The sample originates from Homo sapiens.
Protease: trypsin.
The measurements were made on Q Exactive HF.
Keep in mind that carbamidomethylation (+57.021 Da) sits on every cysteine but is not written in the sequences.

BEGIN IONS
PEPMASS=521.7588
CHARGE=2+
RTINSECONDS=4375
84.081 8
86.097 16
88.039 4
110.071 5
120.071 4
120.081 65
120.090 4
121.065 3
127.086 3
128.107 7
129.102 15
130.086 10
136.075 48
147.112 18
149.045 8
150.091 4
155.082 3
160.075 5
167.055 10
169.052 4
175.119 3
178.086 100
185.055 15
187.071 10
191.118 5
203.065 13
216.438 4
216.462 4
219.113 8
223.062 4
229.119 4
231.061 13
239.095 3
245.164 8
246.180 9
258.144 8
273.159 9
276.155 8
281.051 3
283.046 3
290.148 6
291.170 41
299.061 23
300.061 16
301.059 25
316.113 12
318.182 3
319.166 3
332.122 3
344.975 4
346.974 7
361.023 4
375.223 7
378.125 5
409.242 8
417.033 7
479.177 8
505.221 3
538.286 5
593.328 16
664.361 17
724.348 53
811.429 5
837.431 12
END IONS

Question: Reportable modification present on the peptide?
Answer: Yes, the peptide carries acetylation on the N-terminus.

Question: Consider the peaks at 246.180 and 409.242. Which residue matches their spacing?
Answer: The separation is 163.062, consistent with tyrosine (Y) at residue mass 163.063.

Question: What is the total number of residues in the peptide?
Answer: Peptide length = 8 residues.

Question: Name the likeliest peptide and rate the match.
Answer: [+42.0106]-YLGEEYVK (prob. 90%)

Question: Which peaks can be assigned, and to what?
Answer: 84.081: imm. K-NH3, 86.097: imm. L/I, 129.102: y1-H2O, 130.086: y1-NH3, 136.075: imm. Y, 147.112: y1, 178.086: a1, 187.071: internal GE, 246.180: y2, 291.170: a2, 316.113: internal GEE, 319.166: b2, 409.242: y3, 479.177: internal GEEY, 505.221: b4, 538.286: y4, 724.348: y6, 837.431: y7

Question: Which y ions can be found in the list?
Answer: y1, y2, y3, y4, y6 and y7.